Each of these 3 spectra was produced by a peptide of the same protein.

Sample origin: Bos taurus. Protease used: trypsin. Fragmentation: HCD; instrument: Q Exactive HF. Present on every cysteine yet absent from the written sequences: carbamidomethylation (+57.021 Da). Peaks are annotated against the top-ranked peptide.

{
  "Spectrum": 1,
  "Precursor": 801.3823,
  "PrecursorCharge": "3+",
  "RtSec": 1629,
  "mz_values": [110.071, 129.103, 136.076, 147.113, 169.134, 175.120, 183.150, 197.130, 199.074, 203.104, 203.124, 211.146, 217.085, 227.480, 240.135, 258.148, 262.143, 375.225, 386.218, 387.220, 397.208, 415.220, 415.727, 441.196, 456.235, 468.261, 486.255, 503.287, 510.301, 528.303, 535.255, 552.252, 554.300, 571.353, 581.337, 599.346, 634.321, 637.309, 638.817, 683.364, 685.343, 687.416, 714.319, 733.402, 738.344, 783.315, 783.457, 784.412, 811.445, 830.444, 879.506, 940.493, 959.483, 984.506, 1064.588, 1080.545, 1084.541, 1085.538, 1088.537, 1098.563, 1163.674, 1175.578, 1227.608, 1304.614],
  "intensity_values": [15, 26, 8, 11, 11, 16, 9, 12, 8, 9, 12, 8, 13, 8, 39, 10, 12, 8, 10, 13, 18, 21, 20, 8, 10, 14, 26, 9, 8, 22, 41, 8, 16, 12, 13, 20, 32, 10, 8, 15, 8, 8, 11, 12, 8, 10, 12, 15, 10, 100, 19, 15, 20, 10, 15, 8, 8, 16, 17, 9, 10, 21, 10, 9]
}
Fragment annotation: {"y1": 147.113, "y2": 262.143, "y3": 375.225, "y4": 535.255, "y5": 634.321, "y6": 733.402, "y7": 830.444, "y7++": 415.727, "y8": 959.483, "y9": 1088.537, "y10": 1175.578, "y11": 1304.614, "b2": 258.148, "b6": 683.364, "b7": 811.445, "b8": 940.493, "b10": 1098.563, "b11": 1227.608, "y1-H2O": 129.103, "b2-H2O": 240.135, "b7-H2O++": 397.208, "b10-H2O": 1080.545, "int PV-CO": 169.134, "int PL-CO": 183.150, "int PV": 197.130, "int ES-H2O": 199.074, "int PL": 211.146, "int ES": 217.085, "int PLSQQ": 554.300}
Suggested sequence: KEPLSQQEGTESEEPVVCLDK
Posterior probability: 0.99

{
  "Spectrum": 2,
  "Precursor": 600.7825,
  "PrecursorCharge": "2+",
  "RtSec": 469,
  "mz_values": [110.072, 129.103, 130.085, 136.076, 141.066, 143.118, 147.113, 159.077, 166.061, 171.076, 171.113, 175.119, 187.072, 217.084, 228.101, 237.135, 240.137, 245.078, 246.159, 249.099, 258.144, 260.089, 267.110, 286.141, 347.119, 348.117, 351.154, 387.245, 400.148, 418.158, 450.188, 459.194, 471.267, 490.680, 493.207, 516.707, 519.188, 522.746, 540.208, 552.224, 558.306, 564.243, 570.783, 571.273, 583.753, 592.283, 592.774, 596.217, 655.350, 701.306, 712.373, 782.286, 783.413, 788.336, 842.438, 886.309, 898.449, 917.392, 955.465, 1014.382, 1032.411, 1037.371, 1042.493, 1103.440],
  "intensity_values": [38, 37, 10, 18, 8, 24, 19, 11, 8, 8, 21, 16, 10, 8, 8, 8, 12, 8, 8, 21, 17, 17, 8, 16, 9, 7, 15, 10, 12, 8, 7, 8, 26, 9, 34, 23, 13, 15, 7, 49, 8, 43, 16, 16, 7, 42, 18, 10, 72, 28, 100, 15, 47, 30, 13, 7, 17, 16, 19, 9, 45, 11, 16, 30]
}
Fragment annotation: {"y1": 175.119, "y2": 246.159, "y4": 471.267, "y5": 558.306, "y6": 655.350, "y7": 712.373, "y8": 783.413, "y9": 898.449, "y10": 955.465, "y11": 1042.493, "b2": 159.077, "b5": 418.158, "b2-H2O": 141.066, "b3-H2O": 228.101, "b5-H2O": 400.148, "int SGD": 260.089, "int SSGD": 347.119}
Suggested sequence: ASSGDAGPSPQAR
Posterior probability: 0.99

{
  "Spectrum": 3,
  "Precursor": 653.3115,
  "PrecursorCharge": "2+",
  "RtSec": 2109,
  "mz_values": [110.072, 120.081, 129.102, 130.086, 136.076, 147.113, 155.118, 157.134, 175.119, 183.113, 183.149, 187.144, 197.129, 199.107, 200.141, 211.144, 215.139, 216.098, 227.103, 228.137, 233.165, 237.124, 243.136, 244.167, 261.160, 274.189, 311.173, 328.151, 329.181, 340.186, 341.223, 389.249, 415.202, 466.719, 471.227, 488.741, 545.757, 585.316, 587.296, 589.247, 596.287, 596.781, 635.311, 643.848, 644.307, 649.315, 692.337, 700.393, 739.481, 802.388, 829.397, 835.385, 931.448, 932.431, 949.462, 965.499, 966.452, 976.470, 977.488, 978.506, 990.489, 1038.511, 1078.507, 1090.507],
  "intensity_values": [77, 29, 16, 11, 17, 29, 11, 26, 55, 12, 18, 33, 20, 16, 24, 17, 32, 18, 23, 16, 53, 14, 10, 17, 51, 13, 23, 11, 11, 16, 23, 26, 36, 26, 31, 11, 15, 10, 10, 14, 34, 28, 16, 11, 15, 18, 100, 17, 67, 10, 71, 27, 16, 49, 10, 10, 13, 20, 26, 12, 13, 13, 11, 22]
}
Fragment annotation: {"y1": 175.119, "y2": 274.189, "y6": 802.388, "y7": 949.462, "y8": 1078.507, "y9++": 596.287, "b2": 228.137, "y7-H2O": 931.448, "y7-NH3": 932.431, "y7-NH3++": 466.719, "y9-H2O++": 587.296, "a2": 200.141, "a3": 329.181, "precursor-H2O++": 644.307, "Imm-H": 110.072, "Imm-F": 120.081}
Suggested sequence: NLEFFHEDVR
Posterior probability: 0.99

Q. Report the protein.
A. KIAA1217 (KIAA1217, A0A3Q1N716).